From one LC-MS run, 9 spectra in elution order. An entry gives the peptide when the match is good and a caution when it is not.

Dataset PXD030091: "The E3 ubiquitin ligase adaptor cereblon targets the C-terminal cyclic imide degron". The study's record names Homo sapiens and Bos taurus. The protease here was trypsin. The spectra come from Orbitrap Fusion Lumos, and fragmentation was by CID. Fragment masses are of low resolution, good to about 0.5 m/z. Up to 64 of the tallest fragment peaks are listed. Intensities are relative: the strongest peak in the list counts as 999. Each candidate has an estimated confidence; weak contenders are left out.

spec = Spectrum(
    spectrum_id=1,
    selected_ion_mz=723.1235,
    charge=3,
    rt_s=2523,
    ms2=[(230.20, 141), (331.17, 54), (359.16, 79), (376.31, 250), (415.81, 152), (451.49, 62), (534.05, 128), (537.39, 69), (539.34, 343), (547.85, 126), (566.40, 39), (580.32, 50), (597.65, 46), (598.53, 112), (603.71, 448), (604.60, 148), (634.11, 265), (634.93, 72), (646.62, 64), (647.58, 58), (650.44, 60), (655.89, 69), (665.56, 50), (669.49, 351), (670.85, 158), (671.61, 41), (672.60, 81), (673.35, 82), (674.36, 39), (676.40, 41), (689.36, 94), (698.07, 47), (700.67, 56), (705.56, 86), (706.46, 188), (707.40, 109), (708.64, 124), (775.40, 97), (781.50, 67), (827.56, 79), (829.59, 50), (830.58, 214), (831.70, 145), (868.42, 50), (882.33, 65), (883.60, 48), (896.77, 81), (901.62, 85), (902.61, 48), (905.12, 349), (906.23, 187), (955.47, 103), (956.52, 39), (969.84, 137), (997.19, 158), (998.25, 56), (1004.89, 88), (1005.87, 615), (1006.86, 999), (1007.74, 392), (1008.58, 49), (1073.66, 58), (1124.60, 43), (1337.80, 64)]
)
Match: (tmt)-EE(-h2o)K(tmt)PAVTAAPK(tmt)K(tmt)
Conf.: fairly high
Observed mass: 2166.349 Da
Peak labels:
331.17	a(1)+
359.16	b(1)+
376.31	y(1)+
451.49	y(4)++
537.39	y(6)++
547.85	b(6)++
598.53	b(7)++
603.71	y(11)+++
634.11	b(8)++
669.49	b(9)++
670.85	y(9)++
827.56	b(3)+
830.58	y(3)+
831.70	y(3)+ iso1
883.60	y(4)-H2O+
896.77	b(11)++
901.62	y(4)+
902.61	y(4)+ iso1
905.12	y(11)++
1073.66	y(6)+
1337.80	b(9)+

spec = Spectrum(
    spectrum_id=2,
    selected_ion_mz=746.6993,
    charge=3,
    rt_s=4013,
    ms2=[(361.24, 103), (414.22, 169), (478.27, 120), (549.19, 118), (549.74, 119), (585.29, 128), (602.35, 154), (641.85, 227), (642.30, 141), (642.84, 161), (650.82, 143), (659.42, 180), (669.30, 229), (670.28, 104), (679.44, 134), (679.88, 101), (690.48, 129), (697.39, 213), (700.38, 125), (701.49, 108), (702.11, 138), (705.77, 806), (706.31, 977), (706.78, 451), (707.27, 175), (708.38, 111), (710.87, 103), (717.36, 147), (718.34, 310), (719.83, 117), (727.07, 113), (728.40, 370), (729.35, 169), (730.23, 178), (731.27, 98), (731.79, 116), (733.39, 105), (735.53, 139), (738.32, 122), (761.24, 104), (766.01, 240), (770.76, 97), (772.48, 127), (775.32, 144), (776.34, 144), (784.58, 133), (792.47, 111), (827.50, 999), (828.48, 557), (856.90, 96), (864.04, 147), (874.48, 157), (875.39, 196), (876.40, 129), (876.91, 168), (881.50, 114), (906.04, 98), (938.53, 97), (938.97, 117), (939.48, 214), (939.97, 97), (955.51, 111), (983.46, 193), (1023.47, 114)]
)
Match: (tmt)-HWN(deam)EWDANQPQLQSVR
Conf.: fairly high
Other candidates: (tmt)-HWNEWDAN(deam)QPQLQSVR (very low)
The doubt is over which residue is modified.
Species: Bos taurus | Observed mass: 2237.076 Da
Peak labels, assuming the first:
361.24	y(3)+
478.27	y(8)++
549.74	b(6)++
585.29	b(7)++ or y(5)-NH3+
602.35	y(5)+
642.30	b(8)++
706.31	b(9)++
730.23	y(6)+
731.27	y(6)+ iso1
827.50	y(7)+
828.48	y(7)+ iso1
875.39	b(12)++
939.48	b(13)++
955.51	y(8)+
983.46	b(5)+

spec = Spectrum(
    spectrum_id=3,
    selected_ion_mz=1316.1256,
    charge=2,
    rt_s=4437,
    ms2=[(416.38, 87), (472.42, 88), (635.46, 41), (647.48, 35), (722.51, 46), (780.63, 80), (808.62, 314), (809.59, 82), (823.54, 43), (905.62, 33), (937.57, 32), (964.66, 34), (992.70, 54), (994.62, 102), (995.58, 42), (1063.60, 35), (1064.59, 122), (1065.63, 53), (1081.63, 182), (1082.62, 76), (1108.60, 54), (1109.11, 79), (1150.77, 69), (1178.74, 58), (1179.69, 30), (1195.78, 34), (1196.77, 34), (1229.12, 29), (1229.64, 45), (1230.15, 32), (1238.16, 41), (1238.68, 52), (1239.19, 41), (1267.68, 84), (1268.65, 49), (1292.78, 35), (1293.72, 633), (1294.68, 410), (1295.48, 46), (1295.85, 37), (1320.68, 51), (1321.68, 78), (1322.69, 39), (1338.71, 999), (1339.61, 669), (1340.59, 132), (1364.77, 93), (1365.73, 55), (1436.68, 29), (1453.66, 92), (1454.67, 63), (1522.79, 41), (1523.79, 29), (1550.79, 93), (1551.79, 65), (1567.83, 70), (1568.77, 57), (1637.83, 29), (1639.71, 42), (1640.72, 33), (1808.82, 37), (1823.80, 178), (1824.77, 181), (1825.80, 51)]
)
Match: (tmt)-QM(ox)ADGGWGEDFESC(cam)K(tmt)QRR
Conf.: very low
Other candidates: (tmt)-DMNDTLTSALMGAC(cam)VTASAMPSR isolated at M+2 (very low); (tmt)-DMN(deam)DTLTSALMGAC(cam)VTASAMPSR isolated at M+1 (very low)
Observed mass: 2630.237 Da
Peak labels, assuming the first:
1063.60	y(6)+
1321.68	y(8)-H2O+
1436.68	y(9)-H2O+
1550.79	b(12)-H2O+
1551.79	b(12)-H2O+ iso1
1637.83	b(13)-H2O+
1808.82	y(12)-H2O+

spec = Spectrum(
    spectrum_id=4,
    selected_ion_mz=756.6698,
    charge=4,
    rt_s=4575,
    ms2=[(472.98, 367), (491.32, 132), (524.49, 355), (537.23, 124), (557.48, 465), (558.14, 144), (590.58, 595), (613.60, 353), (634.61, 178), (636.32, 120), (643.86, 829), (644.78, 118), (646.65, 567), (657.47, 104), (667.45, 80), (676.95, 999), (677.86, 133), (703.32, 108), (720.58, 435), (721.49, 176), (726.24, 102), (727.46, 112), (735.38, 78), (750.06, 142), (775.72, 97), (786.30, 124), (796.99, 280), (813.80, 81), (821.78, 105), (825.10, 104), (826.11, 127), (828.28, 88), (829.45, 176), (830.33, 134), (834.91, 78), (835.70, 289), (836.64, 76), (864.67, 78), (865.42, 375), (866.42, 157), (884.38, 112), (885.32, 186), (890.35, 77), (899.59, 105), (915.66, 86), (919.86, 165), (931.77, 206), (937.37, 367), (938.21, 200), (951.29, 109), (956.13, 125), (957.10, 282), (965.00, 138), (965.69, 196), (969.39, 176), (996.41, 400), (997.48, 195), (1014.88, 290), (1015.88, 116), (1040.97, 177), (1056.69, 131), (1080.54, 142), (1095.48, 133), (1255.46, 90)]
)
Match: (tmt)-K(tmt)LEDGK(tmt)LVVVC(cam)VMN(deam)NVTC(cam)TR
Conf.: medium
Other candidates: (tmt)-K(tmt)LEDGK(tmt)LVVVC(cam)VMNN(deam)VTC(cam)TR (very low)
The doubt is over which residue is modified.
Species: Bos taurus | Observed mass: 3022.650 Da
Peak labels, assuming the first:
472.98	b(4)++
537.23	y(4)+
590.58	b(10)+++
636.32	y(5)+
643.86	b(11)+++
676.95	b(12)+++
720.58	b(13)+++
727.46	y(12)++
786.30	b(8)++
829.45	b(3)+
835.70	b(9)++
865.42	y(7)+
866.42	y(7)+ iso1
885.32	b(10)++
965.00	b(11)++
996.41	y(8)+
997.48	y(8)+ iso1
1014.88	b(12)++
1080.54	b(13)++
1095.48	y(9)+
1255.46	y(10)+

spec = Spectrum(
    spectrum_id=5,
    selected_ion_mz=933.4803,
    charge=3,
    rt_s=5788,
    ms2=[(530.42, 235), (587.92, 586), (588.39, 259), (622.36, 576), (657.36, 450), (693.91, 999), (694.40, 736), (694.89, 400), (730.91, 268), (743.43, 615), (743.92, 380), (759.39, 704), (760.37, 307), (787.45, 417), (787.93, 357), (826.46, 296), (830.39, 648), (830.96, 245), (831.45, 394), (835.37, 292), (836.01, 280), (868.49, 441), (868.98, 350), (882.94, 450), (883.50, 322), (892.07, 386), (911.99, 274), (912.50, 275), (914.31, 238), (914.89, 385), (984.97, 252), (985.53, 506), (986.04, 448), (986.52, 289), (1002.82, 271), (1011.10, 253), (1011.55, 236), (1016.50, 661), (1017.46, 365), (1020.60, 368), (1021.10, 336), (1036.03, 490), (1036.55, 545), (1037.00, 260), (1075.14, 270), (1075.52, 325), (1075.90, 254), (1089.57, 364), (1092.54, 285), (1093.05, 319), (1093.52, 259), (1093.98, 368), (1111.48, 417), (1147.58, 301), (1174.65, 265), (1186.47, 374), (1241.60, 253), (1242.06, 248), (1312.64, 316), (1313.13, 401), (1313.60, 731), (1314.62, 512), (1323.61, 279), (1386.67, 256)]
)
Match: (tmt)-K(tmt)MEIVDD(-h2o)DVPSLWAHGFQDR
Conf.: very low
Other candidates: (tmt)-K(tmt)MEIVDDD(-h2o)VPSLWAHGFQDR (very low); (tmt)-K(tmt)MEIVD(-h2o)DDVPSLWAHGFQDR (very low)
The doubt is over which residue is modified.
Observed mass: 2797.419 Da
Peak labels, assuming the first:
530.42	b(5)++
587.92	b(6)++
622.36	y(5)+
657.36	y(11)++
693.91	b(8)++
743.43	b(9)++
759.39	y(6)+
760.37	y(6)+ iso1
826.46	b(11)-H2O++
830.39	y(7)+
835.37	b(11)++
892.07	b(12)++
985.53	b(13)++
1011.55	b(14)-H2O++
1016.50	y(8)+
1017.46	y(8)+ iso1
1020.60	b(14)++
1089.57	b(15)++
1174.65	b(6)+
1313.13	b(19)++
1313.60	y(11)+
1314.62	y(11)+ iso1
1386.67	b(8)+

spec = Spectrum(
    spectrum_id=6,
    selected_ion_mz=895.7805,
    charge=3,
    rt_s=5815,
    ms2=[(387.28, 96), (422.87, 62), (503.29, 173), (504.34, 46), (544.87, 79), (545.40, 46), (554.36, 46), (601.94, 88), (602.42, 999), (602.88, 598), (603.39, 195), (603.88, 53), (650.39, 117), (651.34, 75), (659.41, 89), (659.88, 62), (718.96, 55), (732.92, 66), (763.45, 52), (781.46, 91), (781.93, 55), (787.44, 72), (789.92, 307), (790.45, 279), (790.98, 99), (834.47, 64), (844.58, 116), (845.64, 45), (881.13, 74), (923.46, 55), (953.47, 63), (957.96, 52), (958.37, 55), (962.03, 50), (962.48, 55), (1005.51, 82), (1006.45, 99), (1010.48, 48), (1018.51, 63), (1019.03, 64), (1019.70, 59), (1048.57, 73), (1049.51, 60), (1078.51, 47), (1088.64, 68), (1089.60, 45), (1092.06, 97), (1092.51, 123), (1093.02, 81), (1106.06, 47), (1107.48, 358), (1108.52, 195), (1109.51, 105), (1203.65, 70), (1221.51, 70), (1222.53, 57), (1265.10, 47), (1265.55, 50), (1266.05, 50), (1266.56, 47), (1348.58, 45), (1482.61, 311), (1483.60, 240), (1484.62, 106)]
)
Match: (tmt)-GK(tmt)EAPFN(deam)NFNPSC(cam)LFPAC(cam)R
Conf.: fairly high
Other candidates: (tmt)-GK(tmt)EAPFNN(deam)FNPSC(cam)LFPAC(cam)R (very low)
The doubt is over which residue is modified.
Species: Bos taurus | Observed mass: 2684.320 Da
Peak labels, assuming the first:
387.28	b(3)++
422.87	b(4)++
503.29	y(4)+
504.34	y(4)+ iso1
544.87	b(6)++
554.36	y(9)++
602.42	b(7)++
650.39	y(5)+
659.41	b(8)++
763.45	y(6)+
789.92	b(10)++
844.58	b(4)+
845.64	b(4)+ iso1
923.46	y(7)+
962.03	b(13)++
1010.48	y(8)+
1018.51	b(14)++
1088.64	b(6)+
1089.60	b(6)+ iso1
1092.51	b(15)++
1107.48	y(9)+
1108.52	y(9)+ iso1
1221.51	y(10)+
1222.53	y(10)+ iso1
1482.61	y(12)+
1483.60	y(12)+ iso1

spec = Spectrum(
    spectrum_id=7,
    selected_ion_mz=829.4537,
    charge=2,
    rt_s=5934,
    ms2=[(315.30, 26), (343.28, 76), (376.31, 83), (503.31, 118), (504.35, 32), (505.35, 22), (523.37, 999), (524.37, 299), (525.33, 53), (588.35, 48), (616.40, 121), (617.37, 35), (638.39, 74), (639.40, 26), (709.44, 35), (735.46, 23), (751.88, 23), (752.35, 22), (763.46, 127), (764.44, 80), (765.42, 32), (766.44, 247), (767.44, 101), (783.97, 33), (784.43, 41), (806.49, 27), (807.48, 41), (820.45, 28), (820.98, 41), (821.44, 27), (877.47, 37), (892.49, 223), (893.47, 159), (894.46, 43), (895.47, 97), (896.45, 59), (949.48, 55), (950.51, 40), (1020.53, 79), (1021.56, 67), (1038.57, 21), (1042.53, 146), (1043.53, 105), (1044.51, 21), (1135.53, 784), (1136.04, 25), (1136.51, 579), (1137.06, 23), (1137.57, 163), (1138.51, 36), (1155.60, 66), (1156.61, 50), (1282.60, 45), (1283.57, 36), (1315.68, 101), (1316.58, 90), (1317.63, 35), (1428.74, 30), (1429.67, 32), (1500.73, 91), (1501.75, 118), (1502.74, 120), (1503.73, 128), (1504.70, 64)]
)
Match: (tmt)-LC(cam)LFEGAN(deam)FK(tmt)
Conf.: high
Species: Bos taurus | Observed mass: 1656.893 Da
Peak labels:
315.30	a(1)+
343.28	b(1)+
376.31	y(1)+
503.31	b(2)+
504.35	b(2)+ iso1
523.37	y(2)+
524.37	y(2)+ iso1
588.35	a(3)+
616.40	b(3)+
617.37	b(3)+ iso1
638.39	y(3)+
639.40	y(3)+ iso1
709.44	y(4)+
735.46	a(4)+
763.46	b(4)+
764.44	b(4)+ iso1
766.44	y(5)+
767.44	y(5)+ iso1
820.45	prec-H2O++
877.47	y(6)-H2O+
892.49	b(5)+
893.47	b(5)+ iso1
895.47	y(6)+
896.45	y(6)+ iso1
949.48	b(6)+
950.51	b(6)+ iso1
1020.53	b(7)+
1042.53	y(7)+
1043.53	y(7)+ iso1
1135.53	b(8)+
1155.60	y(8)+
1156.61	y(8)+ iso1
1282.60	b(9)+
1283.57	b(9)+ iso1
1315.68	y(9)+
1316.58	y(9)+ iso1

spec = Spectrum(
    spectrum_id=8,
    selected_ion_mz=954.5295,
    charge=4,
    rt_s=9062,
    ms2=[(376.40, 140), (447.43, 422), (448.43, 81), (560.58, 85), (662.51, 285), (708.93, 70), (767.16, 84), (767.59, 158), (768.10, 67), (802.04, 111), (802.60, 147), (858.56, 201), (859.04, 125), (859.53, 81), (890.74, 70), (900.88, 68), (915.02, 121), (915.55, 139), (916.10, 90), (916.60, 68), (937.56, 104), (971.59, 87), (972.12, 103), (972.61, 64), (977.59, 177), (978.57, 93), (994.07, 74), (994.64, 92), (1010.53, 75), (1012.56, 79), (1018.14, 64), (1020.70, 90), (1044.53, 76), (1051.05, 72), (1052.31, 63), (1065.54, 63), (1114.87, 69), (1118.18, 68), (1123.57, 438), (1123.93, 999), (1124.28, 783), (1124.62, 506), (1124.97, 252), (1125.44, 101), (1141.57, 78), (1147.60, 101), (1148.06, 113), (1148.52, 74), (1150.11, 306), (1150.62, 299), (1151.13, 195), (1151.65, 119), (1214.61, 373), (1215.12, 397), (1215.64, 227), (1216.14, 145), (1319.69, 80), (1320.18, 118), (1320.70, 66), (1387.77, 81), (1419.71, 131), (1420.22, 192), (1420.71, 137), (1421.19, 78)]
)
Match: (tmt)-TTPPC(cam)EEC(cam)IVWLLLK(tmt)EPITVSSDQIAK(tmt)
Conf.: high
Species: Bos taurus | Observed mass: 3814.089 Da
Peak labels:
376.40	y(1)+
447.43	y(2)+
448.43	y(2)+ iso1
560.58	y(3)+
708.93	b(10)++
802.04	b(11)++
858.56	b(12)++
890.74	y(6)+
915.02	b(13)++
915.55	b(6)+
937.56	y(13)++
971.59	b(14)++
977.59	y(7)+
978.57	y(7)+ iso1
994.07	y(14)++
1044.53	b(7)+
1051.05	y(15)++
1150.11	b(15)++
1215.12	b(16)++
1320.18	b(18)++
1387.77	y(11)+
1420.22	b(20)++

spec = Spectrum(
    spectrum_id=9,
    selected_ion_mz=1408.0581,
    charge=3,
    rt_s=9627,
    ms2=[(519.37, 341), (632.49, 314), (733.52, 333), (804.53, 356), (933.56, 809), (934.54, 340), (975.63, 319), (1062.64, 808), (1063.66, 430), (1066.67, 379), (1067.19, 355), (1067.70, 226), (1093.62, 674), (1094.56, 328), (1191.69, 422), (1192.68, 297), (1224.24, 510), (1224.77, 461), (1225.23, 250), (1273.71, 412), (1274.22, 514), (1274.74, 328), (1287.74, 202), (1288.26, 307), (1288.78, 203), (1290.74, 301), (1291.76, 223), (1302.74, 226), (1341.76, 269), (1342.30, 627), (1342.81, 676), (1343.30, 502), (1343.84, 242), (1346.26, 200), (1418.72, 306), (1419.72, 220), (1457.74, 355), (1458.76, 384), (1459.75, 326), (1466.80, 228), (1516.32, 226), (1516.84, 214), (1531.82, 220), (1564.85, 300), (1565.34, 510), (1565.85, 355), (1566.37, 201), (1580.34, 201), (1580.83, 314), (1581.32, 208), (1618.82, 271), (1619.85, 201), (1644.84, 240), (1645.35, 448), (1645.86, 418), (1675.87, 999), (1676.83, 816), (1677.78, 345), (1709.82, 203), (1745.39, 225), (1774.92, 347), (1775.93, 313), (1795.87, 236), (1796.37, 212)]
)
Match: (tmt)-C(cam)ELTAEC(cam)PN(deam)LTESLLEK(tmt)VGSIQVESGPWLAFER
Conf.: medium
Observed mass: 4221.152 Da
Peak labels:
519.37	b(2)+
632.49	b(3)+
733.52	b(4)+
804.53	b(5)+
933.56	b(6)+
934.54	b(6)+ iso1
975.63	y(8)+
1062.64	y(9)+
1063.66	y(9)+ iso1
1066.67	y(17)++
1093.62	b(7)+
1094.56	b(7)+ iso1
1191.69	y(10)+
1192.68	y(10)+ iso1
1224.77	b(17)++
1274.22	b(18)++
1287.74	y(21)++ or b(9)-H2O+
1290.74	y(11)+
1291.76	y(11)+ iso1
1302.74	b(19)++
1346.26	b(20)++
1418.72	b(10)+ or y(12)+
1466.80	b(22)++
1516.32	b(23)++
1531.82	y(13)+
1565.34	y(26)++
1580.83	b(24)++
1618.82	y(14)+
1619.85	y(14)+ iso1
1645.35	y(27)++
1675.87	y(15)+
1676.83	y(15)+ iso1
1709.82	y(28)++
1745.39	y(29)++
1774.92	y(16)+
1775.93	y(16)+ iso1
1795.87	y(30)++